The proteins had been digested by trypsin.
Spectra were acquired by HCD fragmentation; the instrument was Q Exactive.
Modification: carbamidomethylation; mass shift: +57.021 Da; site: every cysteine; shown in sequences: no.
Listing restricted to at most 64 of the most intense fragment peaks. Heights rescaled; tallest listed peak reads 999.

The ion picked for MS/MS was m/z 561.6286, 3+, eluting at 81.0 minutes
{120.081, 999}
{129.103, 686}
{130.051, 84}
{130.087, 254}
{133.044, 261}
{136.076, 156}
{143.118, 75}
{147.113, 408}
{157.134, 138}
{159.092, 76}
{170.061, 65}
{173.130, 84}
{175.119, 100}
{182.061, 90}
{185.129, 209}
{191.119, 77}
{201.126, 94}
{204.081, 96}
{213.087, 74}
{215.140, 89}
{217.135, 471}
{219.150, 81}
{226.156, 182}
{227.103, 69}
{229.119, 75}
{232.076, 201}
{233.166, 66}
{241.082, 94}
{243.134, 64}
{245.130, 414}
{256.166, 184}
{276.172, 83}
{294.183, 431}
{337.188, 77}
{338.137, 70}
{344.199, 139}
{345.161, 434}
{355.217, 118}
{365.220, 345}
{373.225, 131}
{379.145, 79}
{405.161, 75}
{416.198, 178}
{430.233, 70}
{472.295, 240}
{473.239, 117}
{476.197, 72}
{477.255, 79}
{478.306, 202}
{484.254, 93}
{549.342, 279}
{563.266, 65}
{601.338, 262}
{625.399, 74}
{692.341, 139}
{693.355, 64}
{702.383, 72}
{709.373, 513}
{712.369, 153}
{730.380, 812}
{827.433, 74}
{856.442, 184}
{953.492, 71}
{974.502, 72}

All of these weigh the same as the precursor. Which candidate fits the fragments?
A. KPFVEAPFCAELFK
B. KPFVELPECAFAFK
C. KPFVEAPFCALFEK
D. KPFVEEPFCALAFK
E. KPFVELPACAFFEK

D fits best. Ion types: b and y; matched: 6 for A, 7 for B, 5 for C, 16 for D and 5 for E.

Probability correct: 99%
Annotated peaks: 120.08 = imm F; 129.10 = y1-H2O; 130.09 = y1-NH3; 133.04 = imm C(cam); 147.11 = y1; 157.13 = AL-CO internal; 185.13 = AL internal; 201.13 = VE-CO internal; 204.08 = CA-CO internal; 217.14 = PF-CO internal; 226.16 = b2; 227.10 = EP internal; 229.12 = VE internal; 232.08 = CA internal; 245.13 = PF internal; 256.17 = ALA internal; 276.17 = y2-H2O; 294.18 = y2; 344.20 = PFV internal; 345.16 = CAL internal; 355.22 = b3-H2O; 365.22 = y3; 373.23 = b3; 379.15 = FCA internal; 405.16 = PFC internal; 416.20 = CALA internal; 472.30 = b4; 473.24 = PFVE internal; 476.20 = PFCA internal; 477.26 = y8++; 478.31 = y4; 549.34 = y5; 601.34 = b5; 692.34 = y6-NH3; 702.38 = a6; 709.37 = y6; 712.37 = b6-H2O; 730.38 = b6; 827.43 = b7; 856.44 = y7; 953.49 = y8; 974.50 = b8